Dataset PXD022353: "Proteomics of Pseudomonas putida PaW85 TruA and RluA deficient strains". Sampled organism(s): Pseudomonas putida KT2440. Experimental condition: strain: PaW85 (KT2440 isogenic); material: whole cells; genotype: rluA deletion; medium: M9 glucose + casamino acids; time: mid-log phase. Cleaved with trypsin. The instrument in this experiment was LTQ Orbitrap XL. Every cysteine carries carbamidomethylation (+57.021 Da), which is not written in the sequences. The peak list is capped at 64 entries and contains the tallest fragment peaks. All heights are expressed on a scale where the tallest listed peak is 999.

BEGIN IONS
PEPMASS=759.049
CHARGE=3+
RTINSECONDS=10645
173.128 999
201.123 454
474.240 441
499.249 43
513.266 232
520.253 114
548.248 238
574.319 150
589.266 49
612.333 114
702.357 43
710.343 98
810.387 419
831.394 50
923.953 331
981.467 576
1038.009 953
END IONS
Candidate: TVIDNLAEGRDFIEIDGQNR
Posterior probability: 90%
Chemical formula: C96H155N29O35
Matched intensity: 83%
Bonds covered: 9 of 19
Species: Pseudomonas putida
Residues whose order the peaks leave open: T1-V2, N5-L6, A7-E8, G9-I13, G17-R20
Peaks accounted for:
a2: 173.128
b2: 201.123
y4: 474.240
y5: 589.266
y6: 702.357
y12²⁺: 710.343
y14²⁺: 810.387
y7: 831.394
y16²⁺: 923.953
y17²⁺: 981.467
y18²⁺: 1038.009